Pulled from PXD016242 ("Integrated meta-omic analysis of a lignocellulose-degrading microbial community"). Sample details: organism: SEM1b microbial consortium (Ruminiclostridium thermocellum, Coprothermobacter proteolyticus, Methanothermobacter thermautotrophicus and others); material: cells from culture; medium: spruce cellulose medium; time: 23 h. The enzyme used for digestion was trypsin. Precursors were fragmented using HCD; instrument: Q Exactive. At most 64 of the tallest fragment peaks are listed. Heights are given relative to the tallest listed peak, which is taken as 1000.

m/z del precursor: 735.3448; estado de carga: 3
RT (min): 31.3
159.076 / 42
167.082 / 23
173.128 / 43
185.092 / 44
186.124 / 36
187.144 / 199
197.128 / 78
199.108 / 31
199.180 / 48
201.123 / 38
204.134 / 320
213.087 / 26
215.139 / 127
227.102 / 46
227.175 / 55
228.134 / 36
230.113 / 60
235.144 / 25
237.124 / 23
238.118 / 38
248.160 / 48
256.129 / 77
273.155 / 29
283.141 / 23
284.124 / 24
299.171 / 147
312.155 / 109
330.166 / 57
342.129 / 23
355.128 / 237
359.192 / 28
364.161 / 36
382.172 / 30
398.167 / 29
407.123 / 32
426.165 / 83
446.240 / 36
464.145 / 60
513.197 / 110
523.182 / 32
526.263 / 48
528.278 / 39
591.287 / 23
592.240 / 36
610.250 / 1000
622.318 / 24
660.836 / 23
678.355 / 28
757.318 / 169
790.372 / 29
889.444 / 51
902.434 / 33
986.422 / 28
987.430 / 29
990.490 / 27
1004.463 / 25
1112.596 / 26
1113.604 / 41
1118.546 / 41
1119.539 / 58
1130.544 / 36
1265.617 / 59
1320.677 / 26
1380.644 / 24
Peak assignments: 204.134 = y2, 355.128 = y3, 426.165 = y4, 513.197 = y5, 610.250 = y6, 757.318 = y7, 986.422 = y10, 215.139 = b2, 330.166 = b3, 1119.539 = b10, 186.124 = y2-18, 592.240 = y6-18, 197.128 = b2-18, 312.155 = b3-18, 187.144 = a2, 159.076 = internal TG, 167.082 = internal PS-18, 173.128 = internal VT-28, 185.092 = internal PS, 199.108 = internal PE-28, 201.123 = internal VT, 213.087 = internal DP, 227.102 = internal PE, 230.113 = internal TGA, 238.118 = internal PSA-18, 256.129 = internal PSA, 284.124 = internal PEG, 342.129 = internal DPE, 398.167 = internal PEGN, 407.123 = internal PSAC[Trioxidation], 464.145 = internal PSAC[Trioxidation]G, 526.263 = internal PEGNK, 987.430 = y10 iso1
Candidate sequences: {"ITDPEGNKTYVTGAFPSAC[Trioxidation]GK": "90%"}
PTMs: trioxidation on C19
Formula: C94H146N24O35S
Theoretical neutral mass: 2203.0103 Da
Precursor error: +1.0 ppm
Explained intensity: 74%
Bonds covered: 10 of 20
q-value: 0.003
Protein match: Phosphoenolpyruvate carboxykinase [GTP] (pckG, A3DJE3)
Protein positions: 250-270
Organism: Acetivibrio thermocellus